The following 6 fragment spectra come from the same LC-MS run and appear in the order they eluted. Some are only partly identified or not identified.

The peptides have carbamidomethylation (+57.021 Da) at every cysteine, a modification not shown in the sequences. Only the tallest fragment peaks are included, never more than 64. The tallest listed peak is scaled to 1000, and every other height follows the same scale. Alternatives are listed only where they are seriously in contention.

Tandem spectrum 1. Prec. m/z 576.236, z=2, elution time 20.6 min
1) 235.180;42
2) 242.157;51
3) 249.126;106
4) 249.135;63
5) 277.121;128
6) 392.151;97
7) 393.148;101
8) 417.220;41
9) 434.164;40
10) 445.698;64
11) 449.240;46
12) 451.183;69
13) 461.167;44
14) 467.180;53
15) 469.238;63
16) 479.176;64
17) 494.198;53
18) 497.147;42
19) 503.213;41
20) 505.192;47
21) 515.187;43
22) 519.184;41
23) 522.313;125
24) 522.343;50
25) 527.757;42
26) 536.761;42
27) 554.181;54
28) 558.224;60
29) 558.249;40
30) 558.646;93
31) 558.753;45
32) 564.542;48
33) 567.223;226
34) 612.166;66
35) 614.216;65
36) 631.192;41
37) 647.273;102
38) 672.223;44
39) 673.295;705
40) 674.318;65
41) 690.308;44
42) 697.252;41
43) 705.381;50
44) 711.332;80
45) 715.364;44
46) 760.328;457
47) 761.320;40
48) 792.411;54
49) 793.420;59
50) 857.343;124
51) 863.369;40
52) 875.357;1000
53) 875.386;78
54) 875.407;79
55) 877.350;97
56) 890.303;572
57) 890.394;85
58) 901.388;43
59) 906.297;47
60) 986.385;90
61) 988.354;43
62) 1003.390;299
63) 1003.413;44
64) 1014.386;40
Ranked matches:
* FEDSPSY[Phospho]VK - 98%
PTMs: phosphorylation on Y7
Calculated monoisotopic mass: 1150.4584 Da
Backbone bonds with an ion: 4 of 8
From protein: SWI/SNF-related matrix-associated actin-dependent regulator of chromatin subfamily A member 5 (SMARCA5, O60264)
Interpreted peaks:
1) 235.180;42 (n/a)
2) 242.157;51 (n/a)
3) 249.126;106 (a2+)
4) 249.135;63 (n/a)
5) 277.121;128 (b2+)
6) 392.151;97 (b3+)
7) 393.148;101 (n/a)
8) 417.220;41 (n/a)
9) 434.164;40 (n/a)
10) 445.698;64 (n/a)
11) 449.240;46 (n/a)
12) 451.183;69 (a4+)
13) 461.167;44 (b4-H2O+)
14) 467.180;53 (n/a)
15) 469.238;63 (n/a)
16) 479.176;64 (b4+)
17) 494.198;53 (y8-NH3++)
18) 497.147;42 (n/a)
19) 503.213;41 (n/a)
20) 505.192;47 (n/a)
21) 515.187;43 (n/a)
22) 519.184;41 (n/a)
23) 522.313;125 (n/a)
24) 522.343;50 (n/a)
25) 527.757;42 (n/a)
26) 536.761;42 (n/a)
27) 554.181;54 (n/a)
28) 558.224;60 (b5-H2O+)
29) 558.249;40 (n/a)
30) 558.646;93 (n/a)
31) 558.753;45 (n/a)
32) 564.542;48 (n/a)
33) 567.223;226 (parent-H2O++)
34) 612.166;66 (n/a)
35) 614.216;65 (n/a)
36) 631.192;41 (n/a)
37) 647.273;102 (n/a)
38) 672.223;44 (n/a)
39) 673.295;705 (y5+)
40) 674.318;65 (n/a)
41) 690.308;44 (n/a)
42) 697.252;41 (n/a)
43) 705.381;50 (n/a)
44) 711.332;80 (n/a)
45) 715.364;44 (n/a)
46) 760.328;457 (y6+)
47) 761.320;40 (n/a)
48) 792.411;54 (n/a)
49) 793.420;59 (n/a)
50) 857.343;124 (y7-H2O+)
51) 863.369;40 (n/a)
52) 875.357;1000 (y7+)
53) 875.386;78 (n/a)
54) 875.407;79 (n/a)
55) 877.350;97 (n/a)
56) 890.303;572 (n/a)
57) 890.394;85 (n/a)
58) 901.388;43 (n/a)
59) 906.297;47 (b7+)
60) 986.385;90 (y8-H2O+)
61) 988.354;43 (n/a)
62) 1003.390;299 (n/a)
63) 1003.413;44 (n/a)
64) 1014.386;40 (n/a)

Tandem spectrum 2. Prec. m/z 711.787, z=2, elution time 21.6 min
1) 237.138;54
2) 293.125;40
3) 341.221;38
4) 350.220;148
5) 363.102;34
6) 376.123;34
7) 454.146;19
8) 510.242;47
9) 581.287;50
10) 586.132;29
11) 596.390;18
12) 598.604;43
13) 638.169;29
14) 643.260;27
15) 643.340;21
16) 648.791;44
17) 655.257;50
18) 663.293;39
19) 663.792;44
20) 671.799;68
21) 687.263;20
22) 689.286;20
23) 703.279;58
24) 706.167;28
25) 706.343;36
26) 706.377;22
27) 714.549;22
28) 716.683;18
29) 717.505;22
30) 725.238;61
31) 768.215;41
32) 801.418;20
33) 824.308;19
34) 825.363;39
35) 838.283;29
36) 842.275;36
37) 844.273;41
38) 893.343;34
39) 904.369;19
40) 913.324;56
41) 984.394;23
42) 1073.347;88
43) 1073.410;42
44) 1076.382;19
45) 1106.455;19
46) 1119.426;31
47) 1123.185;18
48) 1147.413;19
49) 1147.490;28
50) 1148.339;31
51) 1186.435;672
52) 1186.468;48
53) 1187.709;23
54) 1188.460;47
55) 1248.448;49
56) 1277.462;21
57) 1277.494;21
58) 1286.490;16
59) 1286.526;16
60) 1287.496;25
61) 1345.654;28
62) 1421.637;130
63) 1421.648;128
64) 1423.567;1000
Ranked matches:
* HVLCAY[Phospho]CYEK - 60%
* HVLCAYCY[Phospho]EK - 35%
Too few site-determining ions to place the modification firmly.
From protein: Large ribosomal subunit protein bL32m (MRPL32, Q9BYC8)
Interpreted peaks, taking the likeliest candidate:
1) 237.138;54 (b2+)
2) 293.125;40 (n/a)
3) 341.221;38 (n/a)
4) 350.220;148 (b3+)
5) 363.102;34 (n/a)
6) 376.123;34 (n/a)
7) 454.146;19 (n/a)
8) 510.242;47 (b4+)
9) 581.287;50 (b5+)
10) 586.132;29 (n/a)
11) 596.390;18 (n/a)
12) 598.604;43 (n/a)
13) 638.169;29 (int(AY[Phospho]CY))
14) 643.260;27 (y9++)
15) 643.340;21 (n/a)
16) 648.791;44 (n/a)
17) 655.257;50 (n/a)
18) 663.293;39 (n/a)
19) 663.792;44 (n/a)
20) 671.799;68 (n/a)
21) 687.263;20 (n/a)
22) 689.286;20 (n/a)
23) 703.279;58 (parent-NH3++)
24) 706.167;28 (n/a)
25) 706.343;36 (n/a)
26) 706.377;22 (n/a)
27) 714.549;22 (n/a)
28) 716.683;18 (n/a)
29) 717.505;22 (n/a)
30) 725.238;61 (n/a)
31) 768.215;41 (n/a)
32) 801.418;20 (n/a)
33) 824.308;19 (b6+)
34) 825.363;39 (n/a)
35) 838.283;29 (n/a)
36) 842.275;36 (y5+)
37) 844.273;41 (n/a)
38) 893.343;34 (n/a)
39) 904.369;19 (n/a)
40) 913.324;56 (y6+)
41) 984.394;23 (n/a)
42) 1073.347;88 (y7+)
43) 1073.410;42 (n/a)
44) 1076.382;19 (n/a)
45) 1106.455;19 (n/a)
46) 1119.426;31 (n/a)
47) 1123.185;18 (n/a)
48) 1147.413;19 (b8+)
49) 1147.490;28 (n/a)
50) 1148.339;31 (n/a)
51) 1186.435;672 (y8+)
52) 1186.468;48 (n/a)
53) 1187.709;23 (n/a)
54) 1188.460;47 (n/a)
55) 1248.448;49 (n/a)
56) 1277.462;21 (n/a)
57) 1277.494;21 (n/a)
58) 1286.490;16 (n/a)
59) 1286.526;16 (n/a)
60) 1287.496;25 (n/a)
61) 1345.654;28 (n/a)
62) 1421.637;130 (n/a)
63) 1421.648;128 (n/a)
64) 1423.567;1000 (n/a)

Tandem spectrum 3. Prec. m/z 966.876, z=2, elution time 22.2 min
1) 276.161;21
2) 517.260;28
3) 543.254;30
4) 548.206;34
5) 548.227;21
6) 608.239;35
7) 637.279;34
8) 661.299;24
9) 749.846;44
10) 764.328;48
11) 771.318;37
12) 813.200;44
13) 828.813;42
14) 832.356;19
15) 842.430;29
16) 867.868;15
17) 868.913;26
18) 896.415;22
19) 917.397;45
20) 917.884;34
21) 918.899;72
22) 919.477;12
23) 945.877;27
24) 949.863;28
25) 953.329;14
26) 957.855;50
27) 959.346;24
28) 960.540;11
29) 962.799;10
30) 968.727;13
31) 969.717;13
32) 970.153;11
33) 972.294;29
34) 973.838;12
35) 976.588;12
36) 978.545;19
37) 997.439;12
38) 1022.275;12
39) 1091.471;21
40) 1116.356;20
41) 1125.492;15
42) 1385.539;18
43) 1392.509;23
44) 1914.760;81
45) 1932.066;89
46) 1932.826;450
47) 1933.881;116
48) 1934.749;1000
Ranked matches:
* YLEHGEY[Phospho]EGNLY[Phospho]GTK - 65%
* YLEHGEY[Phospho]EGNLYGT[Phospho]K - 25%
Too few site-determining ions to place the modification firmly.
From protein: Protein PALS2 (PALS2, Q9NZW5)
Interpreted peaks, taking the likeliest candidate:
1) 276.161;21 (n/a)
2) 517.260;28 (n/a)
3) 543.254;30 (b4+)
4) 548.206;34 (y4+)
5) 548.227;21 (n/a)
6) 608.239;35 (n/a)
7) 637.279;34 (n/a)
8) 661.299;24 (y5+)
9) 749.846;44 (n/a)
10) 764.328;48 (n/a)
11) 771.318;37 (n/a)
12) 813.200;44 (n/a)
13) 828.813;42 (y13++)
14) 832.356;19 (y7+)
15) 842.430;29 (n/a)
16) 867.868;15 (n/a)
17) 868.913;26 (n/a)
18) 896.415;22 (n/a)
19) 917.397;45 (n/a)
20) 917.884;34 (parent-H3PO4++)
21) 918.899;72 (n/a)
22) 919.477;12 (n/a)
23) 945.877;27 (n/a)
24) 949.863;28 (n/a)
25) 953.329;14 (n/a)
26) 957.855;50 (parent-H2O++)
27) 959.346;24 (n/a)
28) 960.540;11 (n/a)
29) 962.799;10 (n/a)
30) 968.727;13 (n/a)
31) 969.717;13 (n/a)
32) 970.153;11 (n/a)
33) 972.294;29 (n/a)
34) 973.838;12 (n/a)
35) 976.588;12 (n/a)
36) 978.545;19 (n/a)
37) 997.439;12 (n/a)
38) 1022.275;12 (n/a)
39) 1091.471;21 (n/a)
40) 1116.356;20 (n/a)
41) 1125.492;15 (n/a)
42) 1385.539;18 (b11+)
43) 1392.509;23 (n/a)
44) 1914.760;81 (n/a)
45) 1932.066;89 (n/a)
46) 1932.826;450 (n/a)
47) 1933.881;116 (n/a)
48) 1934.749;1000 (n/a)

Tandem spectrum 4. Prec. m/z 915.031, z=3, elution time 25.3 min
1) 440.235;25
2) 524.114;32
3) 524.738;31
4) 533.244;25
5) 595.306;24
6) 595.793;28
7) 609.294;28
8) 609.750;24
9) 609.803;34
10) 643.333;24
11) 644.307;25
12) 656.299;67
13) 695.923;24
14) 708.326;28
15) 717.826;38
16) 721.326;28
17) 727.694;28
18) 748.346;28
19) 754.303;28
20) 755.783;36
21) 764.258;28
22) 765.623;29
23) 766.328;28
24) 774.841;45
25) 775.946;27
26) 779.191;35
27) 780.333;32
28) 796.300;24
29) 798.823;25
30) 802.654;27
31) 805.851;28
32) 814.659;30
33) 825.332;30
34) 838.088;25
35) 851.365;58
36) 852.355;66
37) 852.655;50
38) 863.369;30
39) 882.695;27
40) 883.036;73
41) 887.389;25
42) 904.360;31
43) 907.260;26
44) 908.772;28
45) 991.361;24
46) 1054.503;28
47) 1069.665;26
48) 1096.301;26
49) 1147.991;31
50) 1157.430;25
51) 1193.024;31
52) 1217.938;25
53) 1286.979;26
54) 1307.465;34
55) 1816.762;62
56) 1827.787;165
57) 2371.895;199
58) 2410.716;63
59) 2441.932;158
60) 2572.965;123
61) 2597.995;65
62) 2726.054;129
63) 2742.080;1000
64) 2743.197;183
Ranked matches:
* GLMAGGRPEGQYSEDEDTDTDEY[Phospho]K - 35%
* GLMAGGRPEGQYSEDEDT[Phospho]DTDEYK - 20%
* GLMAGGRPEGQYSEDEDTDT[Phospho]DEYK - 15%
* GLMAGGRPEGQYS[Phospho]EDEDTDTDEYK - 10%
Too few site-determining ions to place the modification firmly.
From protein: Chaperone Ric-8A (RIC8A, Q9NPQ8)
Interpreted peaks, taking the likeliest candidate:
1) 440.235;25 (n/a)
2) 524.114;32 (n/a)
3) 524.738;31 (n/a)
4) 533.244;25 (n/a)
5) 595.306;24 (n/a)
6) 595.793;28 (n/a)
7) 609.294;28 (b12++)
8) 609.750;24 (n/a)
9) 609.803;34 (n/a)
10) 643.333;24 (b7+)
11) 644.307;25 (n/a)
12) 656.299;67 (n/a)
13) 695.923;24 (n/a)
14) 708.326;28 (b14-H2O++)
15) 717.826;38 (n/a)
16) 721.326;28 (n/a)
17) 727.694;28 (n/a)
18) 748.346;28 (n/a)
19) 754.303;28 (n/a)
20) 755.783;36 (n/a)
21) 764.258;28 (n/a)
22) 765.623;29 (n/a)
23) 766.328;28 (b15-NH3++)
24) 774.841;45 (b15++)
25) 775.946;27 (n/a)
26) 779.191;35 (n/a)
27) 780.333;32 (n/a)
28) 796.300;24 (n/a)
29) 798.823;25 (n/a)
30) 802.654;27 (n/a)
31) 805.851;28 (n/a)
32) 814.659;30 (n/a)
33) 825.332;30 (n/a)
34) 838.088;25 (n/a)
35) 851.365;58 (n/a)
36) 852.355;66 (n/a)
37) 852.655;50 (n/a)
38) 863.369;30 (n/a)
39) 882.695;27 (n/a)
40) 883.036;73 (n/a)
41) 887.389;25 (n/a)
42) 904.360;31 (n/a)
43) 907.260;26 (n/a)
44) 908.772;28 (n/a)
45) 991.361;24 (n/a)
46) 1054.503;28 (b11+)
47) 1069.665;26 (n/a)
48) 1096.301;26 (n/a)
49) 1147.991;31 (n/a)
50) 1157.430;25 (y19++)
51) 1193.024;31 (n/a)
52) 1217.938;25 (n/a)
53) 1286.979;26 (y22++)
54) 1307.465;34 (n/a)
55) 1816.762;62 (n/a)
56) 1827.787;165 (n/a)
57) 2371.895;199 (n/a)
58) 2410.716;63 (n/a)
59) 2441.932;158 (y21+)
60) 2572.965;123 (y22+)
61) 2597.995;65 (n/a)
62) 2726.054;129 (n/a)
63) 2742.080;1000 (n/a)
64) 2743.197;183 (n/a)

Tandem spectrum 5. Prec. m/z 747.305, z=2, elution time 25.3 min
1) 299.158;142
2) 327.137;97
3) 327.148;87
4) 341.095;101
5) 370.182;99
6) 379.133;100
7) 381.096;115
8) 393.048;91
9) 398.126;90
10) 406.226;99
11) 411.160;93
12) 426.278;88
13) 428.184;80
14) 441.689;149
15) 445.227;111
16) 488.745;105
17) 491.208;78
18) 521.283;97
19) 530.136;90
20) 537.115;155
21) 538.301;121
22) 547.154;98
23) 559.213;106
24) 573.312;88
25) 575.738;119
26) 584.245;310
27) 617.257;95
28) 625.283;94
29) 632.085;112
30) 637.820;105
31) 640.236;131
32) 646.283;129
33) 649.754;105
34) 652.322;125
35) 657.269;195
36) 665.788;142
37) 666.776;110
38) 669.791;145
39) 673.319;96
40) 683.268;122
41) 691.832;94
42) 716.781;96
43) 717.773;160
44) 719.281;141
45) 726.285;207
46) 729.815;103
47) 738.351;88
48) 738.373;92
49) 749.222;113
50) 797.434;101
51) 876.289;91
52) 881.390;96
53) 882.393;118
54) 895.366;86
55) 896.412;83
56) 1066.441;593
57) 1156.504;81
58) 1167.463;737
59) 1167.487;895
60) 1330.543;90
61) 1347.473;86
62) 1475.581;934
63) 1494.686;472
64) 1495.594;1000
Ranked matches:
* YYTGNY[Phospho]DQYVK - 95%
* YYTGNYDQY[Phospho]VK - 5%
Too few site-determining ions to place the modification firmly.
PTMs: phosphorylation on Y6
Calculated monoisotopic mass: 1492.5912 Da
Backbone bonds with an ion: 6 of 10
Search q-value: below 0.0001
From protein: ATP-binding cassette sub-family F member 2 (ABCF2, Q9UG63)
Interpreted peaks, taking the likeliest candidate:
1) 299.158;142 (n/a)
2) 327.137;97 (b2+)
3) 327.148;87 (n/a)
4) 341.095;101 (n/a)
5) 370.182;99 (n/a)
6) 379.133;100 (n/a)
7) 381.096;115 (n/a)
8) 393.048;91 (n/a)
9) 398.126;90 (n/a)
10) 406.226;99 (n/a)
11) 411.160;93 (n/a)
12) 426.278;88 (n/a)
13) 428.184;80 (b3+)
14) 441.689;149 (n/a)
15) 445.227;111 (n/a)
16) 488.745;105 (n/a)
17) 491.208;78 (n/a)
18) 521.283;97 (n/a)
19) 530.136;90 (n/a)
20) 537.115;155 (n/a)
21) 538.301;121 (n/a)
22) 547.154;98 (n/a)
23) 559.213;106 (n/a)
24) 573.312;88 (n/a)
25) 575.738;119 (y9-NH3++)
26) 584.245;310 (y9++)
27) 617.257;95 (n/a)
28) 625.283;94 (n/a)
29) 632.085;112 (n/a)
30) 637.820;105 (n/a)
31) 640.236;131 (n/a)
32) 646.283;129 (n/a)
33) 649.754;105 (n/a)
34) 652.322;125 (y5+)
35) 657.269;195 (y10-NH3++)
36) 665.788;142 (y10++)
37) 666.776;110 (n/a)
38) 669.791;145 (n/a)
39) 673.319;96 (n/a)
40) 683.268;122 (n/a)
41) 691.832;94 (n/a)
42) 716.781;96 (n/a)
43) 717.773;160 (n/a)
44) 719.281;141 (n/a)
45) 726.285;207 (n/a)
46) 729.815;103 (n/a)
47) 738.351;88 (n/a)
48) 738.373;92 (n/a)
49) 749.222;113 (n/a)
50) 797.434;101 (n/a)
51) 876.289;91 (n/a)
52) 881.390;96 (n/a)
53) 882.393;118 (n/a)
54) 895.366;86 (y6+)
55) 896.412;83 (n/a)
56) 1066.441;593 (y8+)
57) 1156.504;81 (n/a)
58) 1167.463;737 (y9+)
59) 1167.487;895 (n/a)
60) 1330.543;90 (y10+)
61) 1347.473;86 (b10+)
62) 1475.581;934 (n/a)
63) 1494.686;472 (n/a)
64) 1495.594;1000 (n/a)

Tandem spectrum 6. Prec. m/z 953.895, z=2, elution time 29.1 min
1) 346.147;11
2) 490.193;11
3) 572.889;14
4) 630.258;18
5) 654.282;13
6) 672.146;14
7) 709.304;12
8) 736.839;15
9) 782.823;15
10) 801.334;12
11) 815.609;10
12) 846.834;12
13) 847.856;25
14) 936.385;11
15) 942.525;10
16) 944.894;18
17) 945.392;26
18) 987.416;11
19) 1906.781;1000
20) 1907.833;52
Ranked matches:
* DVMGSSAGAGSGEFHVY[Phospho]R - 90%
PTMs: phosphorylation on Y17
Calculated monoisotopic mass: 1905.7717 Da
Backbone bonds with an ion: 7 of 17
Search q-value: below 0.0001
From protein: PRKR-interacting protein 1 (PRKRIP1, Q9H875)
Interpreted peaks:
1) 346.147;11 (b3+)
2) 490.193;11 (b5+)
3) 572.889;14 (n/a)
4) 630.258;18 (y11++)
5) 654.282;13 (y4+)
6) 672.146;14 (n/a)
7) 709.304;12 (y13++)
8) 736.839;15 (n/a)
9) 782.823;15 (n/a)
10) 801.334;12 (y5+)
11) 815.609;10 (n/a)
12) 846.834;12 (y16++)
13) 847.856;25 (n/a)
14) 936.385;11 (n/a)
15) 942.525;10 (n/a)
16) 944.894;18 (parent-H2O++)
17) 945.392;26 (parent-NH3++)
18) 987.416;11 (y7+)
19) 1906.781;1000 (parent+)
20) 1907.833;52 (n/a)

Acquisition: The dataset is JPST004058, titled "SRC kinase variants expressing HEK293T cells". The specimen is from Homo sapiens. Recorded for this sample: strain: HEK293T; material: cell lysate; extract: TiO2 phosphopeptide enrichment. The peptides result from digestion with trypsin.